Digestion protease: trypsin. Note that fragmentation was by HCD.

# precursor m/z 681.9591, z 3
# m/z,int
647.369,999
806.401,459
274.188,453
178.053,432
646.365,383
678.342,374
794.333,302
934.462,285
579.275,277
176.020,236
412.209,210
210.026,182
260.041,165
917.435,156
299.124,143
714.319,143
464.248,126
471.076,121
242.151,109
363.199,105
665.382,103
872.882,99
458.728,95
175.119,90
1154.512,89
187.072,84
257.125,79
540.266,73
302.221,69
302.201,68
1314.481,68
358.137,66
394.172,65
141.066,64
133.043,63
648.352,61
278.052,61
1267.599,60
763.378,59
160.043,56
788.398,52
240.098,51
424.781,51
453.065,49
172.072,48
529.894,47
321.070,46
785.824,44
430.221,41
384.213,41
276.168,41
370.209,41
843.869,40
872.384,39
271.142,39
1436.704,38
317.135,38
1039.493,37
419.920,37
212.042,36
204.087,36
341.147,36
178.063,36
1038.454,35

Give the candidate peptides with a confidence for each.
ADNGVC[+57.0215]C[+57.0215]IDEFDKMDVR
Confidence in the match: 0.99

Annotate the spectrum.
133.043 imm C(cam), 175.119 y1, 187.072 b2, 274.188 y2, 358.137 b4, 648.352 y5, 714.319 y11^2+, 763.378 y6, 785.824 y12-NH3^2+, 794.333 y12^2+, 843.869 y13^2+, 872.384 y14^2+, 1039.493 y8, 1154.512 y9, 1267.599 y10

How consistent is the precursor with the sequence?
We calculate m/z 681.9571, so the error is +2.9 ppm.

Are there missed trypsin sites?
Yes: after K13 (1 in all).